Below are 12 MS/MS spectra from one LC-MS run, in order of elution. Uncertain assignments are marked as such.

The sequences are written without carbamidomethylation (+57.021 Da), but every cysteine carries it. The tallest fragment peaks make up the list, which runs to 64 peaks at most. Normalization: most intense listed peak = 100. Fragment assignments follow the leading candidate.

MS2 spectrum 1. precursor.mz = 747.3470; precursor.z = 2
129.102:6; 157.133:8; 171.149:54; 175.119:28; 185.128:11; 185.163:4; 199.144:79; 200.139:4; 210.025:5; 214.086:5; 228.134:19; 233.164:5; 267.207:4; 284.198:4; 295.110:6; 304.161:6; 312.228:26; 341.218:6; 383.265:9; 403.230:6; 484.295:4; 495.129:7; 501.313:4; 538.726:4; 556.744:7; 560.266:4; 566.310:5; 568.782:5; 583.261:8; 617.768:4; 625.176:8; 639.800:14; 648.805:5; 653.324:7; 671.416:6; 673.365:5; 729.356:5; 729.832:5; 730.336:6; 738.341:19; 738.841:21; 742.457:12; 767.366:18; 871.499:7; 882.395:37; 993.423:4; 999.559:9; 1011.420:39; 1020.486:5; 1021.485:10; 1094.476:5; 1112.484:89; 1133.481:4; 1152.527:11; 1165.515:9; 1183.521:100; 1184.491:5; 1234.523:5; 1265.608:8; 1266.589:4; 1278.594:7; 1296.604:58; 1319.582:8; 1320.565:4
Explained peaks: y1 = 175.119, y4 = 501.313, y6 = 671.416, y7 = 742.457, y8 = 871.499, y9 = 999.559, b13 = 1319.582, parent-H2O(2+) = 738.341, parent-NH3(2+) = 738.841
Interpretation: GANDDQEAGINIVR with a sodium ion in place of a proton (+21.982 Da); the site is not settled (confidence 40%)
Neutral mass: 1492.679 Da

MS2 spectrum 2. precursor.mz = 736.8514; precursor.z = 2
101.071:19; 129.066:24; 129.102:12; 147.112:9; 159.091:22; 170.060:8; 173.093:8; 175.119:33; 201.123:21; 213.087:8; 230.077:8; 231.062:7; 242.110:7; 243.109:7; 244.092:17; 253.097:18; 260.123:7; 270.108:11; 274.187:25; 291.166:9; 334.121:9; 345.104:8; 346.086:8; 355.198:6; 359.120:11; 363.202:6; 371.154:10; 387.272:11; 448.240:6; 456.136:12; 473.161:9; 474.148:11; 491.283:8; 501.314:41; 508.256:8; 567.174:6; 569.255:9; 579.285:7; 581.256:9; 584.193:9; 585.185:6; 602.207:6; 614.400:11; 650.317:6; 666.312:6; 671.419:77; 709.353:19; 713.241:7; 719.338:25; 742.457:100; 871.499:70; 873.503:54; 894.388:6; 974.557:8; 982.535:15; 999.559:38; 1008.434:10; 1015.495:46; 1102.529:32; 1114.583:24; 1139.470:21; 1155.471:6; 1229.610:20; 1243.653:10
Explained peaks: y1 = 175.119, y2 = 274.187, y3 = 387.272, y4 = 501.314, y5 = 614.400, y6 = 671.419, y7 = 742.457, y8 = 871.499, y9 = 999.559, y10 = 1114.583, y11 = 1229.610, b2 = 129.066, b3 = 244.092, b4 = 359.120, b5 = 474.148, b6 = 602.207, y9-NH3 = 982.535, b5-H2O = 456.136, b6-H2O = 584.193, b7-H2O = 713.241, a2 = 101.071, internal N(+0.98)D = 231.062, internal N(+0.98)DD = 346.086
Interpretation: GAN(+0.98)DDQEAGINIVR (confidence 98%)
Bond coverage: 12 of 13 | Neutral mass: 1471.688 Da

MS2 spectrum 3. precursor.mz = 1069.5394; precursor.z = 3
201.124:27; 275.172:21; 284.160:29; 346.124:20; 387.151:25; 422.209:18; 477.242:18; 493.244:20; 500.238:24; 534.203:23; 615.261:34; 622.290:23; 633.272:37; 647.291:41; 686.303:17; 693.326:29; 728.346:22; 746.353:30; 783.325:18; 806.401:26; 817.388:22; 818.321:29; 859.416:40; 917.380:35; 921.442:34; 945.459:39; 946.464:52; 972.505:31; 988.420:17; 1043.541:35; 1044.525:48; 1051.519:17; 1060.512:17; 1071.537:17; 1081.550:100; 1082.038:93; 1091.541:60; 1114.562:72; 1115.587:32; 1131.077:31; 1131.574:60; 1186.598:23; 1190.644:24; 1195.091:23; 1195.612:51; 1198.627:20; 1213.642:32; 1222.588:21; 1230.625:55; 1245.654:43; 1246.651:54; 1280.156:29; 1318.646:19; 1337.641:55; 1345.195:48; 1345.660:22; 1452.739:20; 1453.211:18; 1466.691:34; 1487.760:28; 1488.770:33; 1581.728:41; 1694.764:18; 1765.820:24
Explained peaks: y2 = 275.172, y3 = 422.209, y4 = 493.244, y5 = 622.290, y6 = 693.326, y7 = 806.401, y8 = 921.442, y10 = 1091.541, y12 = 1318.646, y21(2+) = 1081.550, y22(2+) = 1131.077, y23(2+) = 1195.091, y24(2+) = 1230.625, y25(2+) = 1280.156, y28(2+) = 1452.739, b2 = 201.124, b6 = 647.291, b7 = 746.353, b8 = 817.388, b9 = 945.459, b10 = 1044.525, y23-NH3(2+) = 1186.598, y24-CH4SO(2+) = 1198.627, b3-H2O = 284.160, b5-H2O = 500.238, b7-H2O = 728.346, internal SEE = 346.124, b9 iso1 = 946.464, y22(2+) iso1 = 1131.574
Interpretation: ISTSEEVAQVGTISANGDKQVGLDIAEAM(+15.99)QK selected as M+1 (confidence 85%); or ISTSEEVAQVGTISAN(+0.98)GDKQVGLDIAEAM(+15.99)QK (confidence 15%)
Bond coverage: 16 of 30 | Neutral mass: 3205.596 Da (M+1 peak)

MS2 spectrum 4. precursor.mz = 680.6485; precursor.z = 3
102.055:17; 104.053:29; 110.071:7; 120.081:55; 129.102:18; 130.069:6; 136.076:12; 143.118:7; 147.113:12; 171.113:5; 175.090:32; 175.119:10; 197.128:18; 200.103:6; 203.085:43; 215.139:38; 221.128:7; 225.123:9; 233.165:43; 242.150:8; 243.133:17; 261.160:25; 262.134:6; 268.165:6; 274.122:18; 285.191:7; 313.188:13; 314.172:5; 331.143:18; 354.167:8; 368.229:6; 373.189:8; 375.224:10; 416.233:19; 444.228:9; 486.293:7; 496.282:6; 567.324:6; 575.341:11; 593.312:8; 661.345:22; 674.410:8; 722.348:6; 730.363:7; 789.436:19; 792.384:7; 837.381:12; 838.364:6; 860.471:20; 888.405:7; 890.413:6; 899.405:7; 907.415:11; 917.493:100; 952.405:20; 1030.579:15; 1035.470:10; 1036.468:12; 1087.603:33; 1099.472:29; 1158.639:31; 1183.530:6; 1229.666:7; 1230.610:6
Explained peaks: y1 = 175.119, y6 = 661.345, y7 = 792.384, y8 = 907.415, y9 = 1036.468, y10 = 1183.530, y15(2+) = 899.405, b2 = 243.133, y15-H2O(2+) = 890.413, b2-H2O = 225.123, b3-H2O = 354.167, a1 = 102.055, a2 = 215.139, internal AQM = 331.143, Imm-M = 104.053, Imm-F = 120.081
Interpretation: EIELEDKFEN(+0.98)MGAQMVR (confidence 90%)
Bond coverage: 7 of 16 | Neutral mass: 2038.924 Da

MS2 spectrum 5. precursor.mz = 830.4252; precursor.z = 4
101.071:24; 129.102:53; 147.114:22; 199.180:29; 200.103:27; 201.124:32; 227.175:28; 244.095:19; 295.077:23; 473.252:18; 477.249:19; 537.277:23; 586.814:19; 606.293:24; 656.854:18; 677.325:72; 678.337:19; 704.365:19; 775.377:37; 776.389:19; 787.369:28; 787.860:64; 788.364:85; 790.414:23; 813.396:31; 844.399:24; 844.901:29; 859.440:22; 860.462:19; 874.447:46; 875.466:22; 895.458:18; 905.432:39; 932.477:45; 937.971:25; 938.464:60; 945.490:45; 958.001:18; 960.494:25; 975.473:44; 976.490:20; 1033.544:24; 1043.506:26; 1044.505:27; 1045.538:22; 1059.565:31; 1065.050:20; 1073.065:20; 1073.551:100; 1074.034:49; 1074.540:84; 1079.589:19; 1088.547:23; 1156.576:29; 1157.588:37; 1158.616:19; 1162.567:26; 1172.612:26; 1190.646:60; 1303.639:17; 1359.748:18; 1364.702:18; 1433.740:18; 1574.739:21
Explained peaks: y1 = 147.114, y4 = 477.249, y5 = 606.293, y6 = 677.325, y7 = 790.414, y8 = 905.432, y16(2+) = 859.440, y18(2+) = 938.464, y20(2+) = 1045.538, y21(2+) = 1074.034, b7 = 775.377, b8 = 874.447, b9 = 945.490, b9(2+) = 473.252, b10 = 1073.551, b10(2+) = 537.277, b11 = 1172.612, b11(2+) = 586.814, y1-H2O = 129.102, y11-NH3 = 1157.588, y21-H2O(2+) = 1065.050, internal AN(+0.98)G = 244.095, Imm-Q = 101.071, y21(2+) iso1 = 1074.540
Interpretation: KISTSEEVAQVGTISAN(+0.98)GDKQVGLDIAEAMQK (confidence 85%); or KISTSEEVAQVGTISANGDKQ(+0.98)VGLDIAEAMQK (confidence 5%)
Bond coverage: 14 of 31 | Neutral mass: 3317.672 Da

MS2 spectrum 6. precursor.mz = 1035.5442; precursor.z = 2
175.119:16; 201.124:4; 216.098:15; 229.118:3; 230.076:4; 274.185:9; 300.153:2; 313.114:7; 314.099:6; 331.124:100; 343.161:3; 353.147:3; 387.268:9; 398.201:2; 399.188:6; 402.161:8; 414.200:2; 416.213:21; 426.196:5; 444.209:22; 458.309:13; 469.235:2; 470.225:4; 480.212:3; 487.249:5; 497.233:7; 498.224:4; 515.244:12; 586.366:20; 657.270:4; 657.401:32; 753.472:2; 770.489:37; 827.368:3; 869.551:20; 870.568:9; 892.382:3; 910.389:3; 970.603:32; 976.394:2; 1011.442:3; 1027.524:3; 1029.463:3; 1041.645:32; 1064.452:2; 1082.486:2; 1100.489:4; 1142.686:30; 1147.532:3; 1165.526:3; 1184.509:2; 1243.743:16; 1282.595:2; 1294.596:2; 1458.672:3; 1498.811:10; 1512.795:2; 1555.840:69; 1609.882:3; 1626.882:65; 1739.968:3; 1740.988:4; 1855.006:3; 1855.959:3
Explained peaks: y1 = 175.119, y2 = 274.185, y3 = 387.268, y4 = 458.309, y5 = 586.366, y6 = 657.401, y7 = 770.489, y8 = 869.551, y9 = 970.603, y10 = 1041.645, y11 = 1142.686, y12 = 1243.743, y15 = 1498.811, y16 = 1555.840, y17 = 1626.882, y18 = 1739.968, y19 = 1855.006, b2 = 216.098, b3 = 331.124, b4 = 444.209, b5 = 515.244, b9 = 827.368, b11 = 1029.463, b12 = 1100.489, y7-NH3 = 753.472, y17-NH3 = 1609.882, b3-H2O = 313.114, b3-NH3 = 314.099, b4-H2O = 426.196, b5-H2O = 497.233, b5-NH3 = 498.224, b10-H2O = 910.389, b11-H2O = 1011.442, b12-H2O = 1082.486, b13-NH3 = 1184.509, b14-H2O = 1282.595, a4 = 416.213, a5 = 487.249, internal TV = 201.124, internal DI = 229.118, internal ND = 230.076, internal DIA = 300.153, internal NDI = 343.161, internal NDIA = 414.200
Interpretation: TNDIAGD(-18.01)GTTTATVLAQAIVR (confidence 30%); or TNDLAGD(-18.01)GTTTATVLAQAIVR (confidence 30%); or TNDIAGDGT(-18.01)TTATVLAQAIVR (confidence 30%)
Neutral mass: 2069.074 Da

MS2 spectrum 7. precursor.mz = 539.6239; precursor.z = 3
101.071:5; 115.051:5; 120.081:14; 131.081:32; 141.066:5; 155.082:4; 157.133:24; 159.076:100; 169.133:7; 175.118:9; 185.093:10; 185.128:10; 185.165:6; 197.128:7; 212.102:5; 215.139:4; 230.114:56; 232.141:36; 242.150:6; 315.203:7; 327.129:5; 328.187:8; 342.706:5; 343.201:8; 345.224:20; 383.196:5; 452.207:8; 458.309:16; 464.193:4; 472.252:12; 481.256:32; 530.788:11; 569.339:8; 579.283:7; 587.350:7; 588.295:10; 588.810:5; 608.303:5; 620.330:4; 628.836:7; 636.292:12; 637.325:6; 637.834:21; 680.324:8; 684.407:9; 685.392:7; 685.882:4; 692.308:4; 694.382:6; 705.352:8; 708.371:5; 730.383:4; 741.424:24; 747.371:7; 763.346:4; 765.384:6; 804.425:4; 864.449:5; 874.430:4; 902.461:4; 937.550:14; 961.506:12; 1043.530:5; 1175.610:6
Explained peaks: none made
Interpretation: no reliable match
Neutral mass: 1615.850 Da

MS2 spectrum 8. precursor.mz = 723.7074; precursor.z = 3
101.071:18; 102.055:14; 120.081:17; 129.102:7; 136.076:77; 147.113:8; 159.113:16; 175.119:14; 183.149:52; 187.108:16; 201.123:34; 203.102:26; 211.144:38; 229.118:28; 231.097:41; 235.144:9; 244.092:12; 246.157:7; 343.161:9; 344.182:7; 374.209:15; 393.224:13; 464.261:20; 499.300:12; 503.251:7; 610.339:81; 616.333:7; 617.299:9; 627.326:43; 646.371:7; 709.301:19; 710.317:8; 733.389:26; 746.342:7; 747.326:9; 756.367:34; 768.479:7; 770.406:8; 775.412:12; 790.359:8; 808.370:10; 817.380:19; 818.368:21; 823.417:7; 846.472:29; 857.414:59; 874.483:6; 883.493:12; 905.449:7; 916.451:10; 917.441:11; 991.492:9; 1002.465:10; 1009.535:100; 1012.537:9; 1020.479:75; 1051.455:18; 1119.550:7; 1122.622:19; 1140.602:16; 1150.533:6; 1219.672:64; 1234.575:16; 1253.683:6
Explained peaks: y1 = 175.119, y6 = 617.299, y7 = 746.342, y8 = 817.380, y9 = 916.451, b2 = 211.144, b5 = 616.333, b7 = 770.406, b8 = 883.493, b9 = 1012.537, b10 = 1140.602, b11 = 1253.683, a2 = 183.149, internal PIY = 374.209, internal PIYE = 503.251, Imm-Q = 101.071, Imm-E = 102.055, Imm-Y = 136.076
Interpretation: IPIYEPGLEQLVAENT(-18.01)STGR (confidence 30%); or IPIYEPGLEQLVAENTST(-18.01)GR (confidence 30%); or IPIYEPGLEQLVAENTS(-18.01)TGR (confidence 15%)
Neutral mass: 2168.100 Da

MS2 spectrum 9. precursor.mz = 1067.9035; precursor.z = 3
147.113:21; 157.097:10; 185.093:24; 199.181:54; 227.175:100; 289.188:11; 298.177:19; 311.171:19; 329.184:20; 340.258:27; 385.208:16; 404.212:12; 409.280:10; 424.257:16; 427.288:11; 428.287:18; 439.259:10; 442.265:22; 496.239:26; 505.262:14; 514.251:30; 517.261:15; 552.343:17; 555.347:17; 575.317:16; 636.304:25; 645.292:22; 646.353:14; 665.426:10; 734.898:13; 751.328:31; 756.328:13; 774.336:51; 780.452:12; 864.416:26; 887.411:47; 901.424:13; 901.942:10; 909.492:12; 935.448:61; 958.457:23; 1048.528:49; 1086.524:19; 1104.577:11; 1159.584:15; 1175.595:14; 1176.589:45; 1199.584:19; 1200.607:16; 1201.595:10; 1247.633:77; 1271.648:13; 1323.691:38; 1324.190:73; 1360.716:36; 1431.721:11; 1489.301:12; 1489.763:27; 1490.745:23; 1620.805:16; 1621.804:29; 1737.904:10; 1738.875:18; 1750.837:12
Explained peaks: y1 = 147.113, y4 = 575.317, y5 = 646.353, y10 = 1175.595, y15 = 1738.875, y23(2+) = 1324.190, y25(2+) = 1431.721, b2 = 227.175, b3 = 340.258, b4 = 427.288, b5 = 555.347, y11-NH3 = 1271.648, b4-H2O = 409.280, a2 = 199.181, internal LLSQ = 442.265, internal PDLLLL = 665.426
Interpretation: LLLSQPDLLLLDEPTN(+0.98)HLDAETIAWLEK (confidence 70%)
Neutral mass: 3200.689 Da

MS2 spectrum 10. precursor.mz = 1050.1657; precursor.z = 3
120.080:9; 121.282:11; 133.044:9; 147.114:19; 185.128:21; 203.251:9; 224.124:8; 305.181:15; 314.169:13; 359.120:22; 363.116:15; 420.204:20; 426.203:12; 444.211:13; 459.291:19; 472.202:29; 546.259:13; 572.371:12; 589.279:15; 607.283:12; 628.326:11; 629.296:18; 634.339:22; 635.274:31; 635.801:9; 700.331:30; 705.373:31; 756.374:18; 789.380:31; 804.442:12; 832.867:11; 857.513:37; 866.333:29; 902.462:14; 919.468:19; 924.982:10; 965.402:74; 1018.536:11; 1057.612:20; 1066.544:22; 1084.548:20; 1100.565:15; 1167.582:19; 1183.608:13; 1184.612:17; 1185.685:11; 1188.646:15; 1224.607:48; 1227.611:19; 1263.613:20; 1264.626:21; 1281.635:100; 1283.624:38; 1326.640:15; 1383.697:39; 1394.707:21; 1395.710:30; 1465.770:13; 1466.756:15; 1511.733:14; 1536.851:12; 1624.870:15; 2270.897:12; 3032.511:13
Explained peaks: y1 = 147.114, y3 = 305.181, y4 = 420.204, y6 = 634.339, y7 = 705.373, y8 = 804.442, y9 = 919.468, y10 = 1066.544, y11 = 1167.582, y12 = 1224.607, y13 = 1281.635, y14 = 1394.707, y15 = 1465.770, y30 = 3032.511, b4 = 359.120, b5 = 472.202, b6 = 635.274, b8 = 866.333, b9 = 965.402, y9-NH3 = 902.462, y13-H2O = 1263.613, y13-NH3 = 1264.626, a5 = 444.211, internal AL = 185.128, internal PISM(+15.99)T = 546.259, Imm-F = 120.080, Imm-C(cam) = 133.044, y14 iso1 = 1395.710
Interpretation: DGADLYCAVPISM(+15.99)TTAALGGTFDVATLDGTK selected as M+1 (confidence 99%)
Bond coverage: 19 of 30 | Neutral mass: 3147.475 Da (M+1 peak)

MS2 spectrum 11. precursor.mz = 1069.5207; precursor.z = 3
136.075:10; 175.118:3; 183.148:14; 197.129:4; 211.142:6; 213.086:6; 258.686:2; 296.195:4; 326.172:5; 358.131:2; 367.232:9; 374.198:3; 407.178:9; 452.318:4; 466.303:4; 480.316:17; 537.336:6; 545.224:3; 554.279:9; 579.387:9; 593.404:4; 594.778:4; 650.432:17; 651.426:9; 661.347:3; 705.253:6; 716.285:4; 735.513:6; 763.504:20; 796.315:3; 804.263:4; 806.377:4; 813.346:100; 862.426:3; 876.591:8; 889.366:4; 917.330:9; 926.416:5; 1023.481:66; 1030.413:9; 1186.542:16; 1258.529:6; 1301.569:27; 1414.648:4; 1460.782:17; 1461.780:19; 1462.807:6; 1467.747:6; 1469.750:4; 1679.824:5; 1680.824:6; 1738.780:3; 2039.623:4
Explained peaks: y1 = 175.118, y5 = 545.224, y7 = 716.285, y8 = 813.346, y8(2+) = 407.178, y9 = 926.416, y10 = 1023.481, y11 = 1186.542, y12 = 1301.569, y13 = 1414.648, b5 = 480.316, b6 = 579.387, b8 = 763.504, b9 = 876.591, b14 = 1467.747, b16 = 1679.824, y8-NH3 = 796.315, a5 = 452.318, a8 = 735.513, internal IP-CO = 183.148, internal PV = 197.129, internal IP = 211.142, internal DP = 213.086, internal PVV = 296.195, internal PDL = 326.172, internal GIPV = 367.232, internal PDLID = 554.279, internal PVVAII = 593.404, Imm-Y = 136.075, b16 iso1 = 1680.824
Interpretation: LGIPVVAIIDSNCDPDLIDYPIPGND(-18.01)DASR (confidence 35%); or LGIPVVAIIDSNCDPDLIDYPIPGNDD(-18.01)ASR (confidence 35%); or LGIPVVAIIDSNCDPDLIDYPIPGNDDAS(-18.01)R (confidence 20%)
Neutral mass: 3205.540 Da

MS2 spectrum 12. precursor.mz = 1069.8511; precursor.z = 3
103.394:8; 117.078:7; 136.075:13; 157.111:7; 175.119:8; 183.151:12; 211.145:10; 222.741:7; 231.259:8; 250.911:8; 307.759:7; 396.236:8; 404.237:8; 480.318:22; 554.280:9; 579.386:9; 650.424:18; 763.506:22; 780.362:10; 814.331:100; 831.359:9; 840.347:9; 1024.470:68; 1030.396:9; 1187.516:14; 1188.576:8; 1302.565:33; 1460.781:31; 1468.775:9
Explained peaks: y1 = 175.119, y8 = 814.331, y10 = 1024.470, y12 = 1302.565, b5 = 480.318, b6 = 579.386, b7 = 650.424, b8 = 763.506, internal IP-CO = 183.151, internal IP = 211.145, internal PDLID = 554.280, Imm-Y = 136.075
Interpretation: LGIPVVAIIDSNCDPDLIDYPIPGN(-17.03)DDASR (confidence 35%)
Neutral mass: 3206.531 Da

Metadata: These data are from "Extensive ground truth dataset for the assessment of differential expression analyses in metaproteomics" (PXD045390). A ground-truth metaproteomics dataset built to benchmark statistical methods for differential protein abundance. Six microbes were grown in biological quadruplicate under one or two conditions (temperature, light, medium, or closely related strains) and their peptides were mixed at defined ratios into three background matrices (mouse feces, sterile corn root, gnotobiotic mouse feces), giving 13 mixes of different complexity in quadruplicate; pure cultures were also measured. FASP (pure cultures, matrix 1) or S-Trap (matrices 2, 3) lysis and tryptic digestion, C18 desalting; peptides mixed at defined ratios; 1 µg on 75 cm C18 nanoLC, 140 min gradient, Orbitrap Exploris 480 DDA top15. Peptides were generated by digestion with trypsin. Instrument and fragmentation method: Orbitrap Exploris 480, HCD.